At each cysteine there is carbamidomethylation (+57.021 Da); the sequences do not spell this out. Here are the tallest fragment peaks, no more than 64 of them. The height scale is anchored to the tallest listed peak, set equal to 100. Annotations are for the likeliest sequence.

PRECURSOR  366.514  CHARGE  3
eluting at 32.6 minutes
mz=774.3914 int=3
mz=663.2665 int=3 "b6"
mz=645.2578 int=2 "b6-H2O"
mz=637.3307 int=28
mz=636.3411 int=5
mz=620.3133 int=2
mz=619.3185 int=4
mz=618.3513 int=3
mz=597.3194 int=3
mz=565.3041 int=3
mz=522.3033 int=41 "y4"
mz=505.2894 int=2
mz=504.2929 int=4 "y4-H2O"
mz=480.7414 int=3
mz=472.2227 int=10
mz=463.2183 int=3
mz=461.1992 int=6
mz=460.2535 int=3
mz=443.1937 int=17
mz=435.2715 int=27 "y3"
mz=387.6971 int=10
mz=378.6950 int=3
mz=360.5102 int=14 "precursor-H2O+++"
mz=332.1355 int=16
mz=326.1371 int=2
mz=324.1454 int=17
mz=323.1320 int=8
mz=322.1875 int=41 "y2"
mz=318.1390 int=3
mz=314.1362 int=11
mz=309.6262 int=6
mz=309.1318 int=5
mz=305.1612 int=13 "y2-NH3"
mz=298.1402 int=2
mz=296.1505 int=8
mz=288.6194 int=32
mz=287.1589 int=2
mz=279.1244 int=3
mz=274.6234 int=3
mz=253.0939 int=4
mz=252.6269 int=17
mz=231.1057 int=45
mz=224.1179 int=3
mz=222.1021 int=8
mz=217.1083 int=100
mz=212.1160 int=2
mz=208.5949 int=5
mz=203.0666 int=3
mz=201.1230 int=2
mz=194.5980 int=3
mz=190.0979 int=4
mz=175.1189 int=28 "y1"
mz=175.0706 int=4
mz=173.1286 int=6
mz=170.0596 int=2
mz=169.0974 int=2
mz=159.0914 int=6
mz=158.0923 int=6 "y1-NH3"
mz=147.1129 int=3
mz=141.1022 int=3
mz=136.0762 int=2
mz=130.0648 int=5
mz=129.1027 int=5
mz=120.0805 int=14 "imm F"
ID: M(ox)ALDESLFR, probability 60% / M(ox)ALEDSLFR, probability 35%
The peaks leave doubt about the order of one residue pair.

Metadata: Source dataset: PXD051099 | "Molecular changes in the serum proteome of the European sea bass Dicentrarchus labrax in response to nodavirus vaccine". The biological source of the sample is Dicentrarchus labrax. Sample details: material: blood serum. Cleavage enzyme: trypsin. Run on Orbitrap Exploris 480.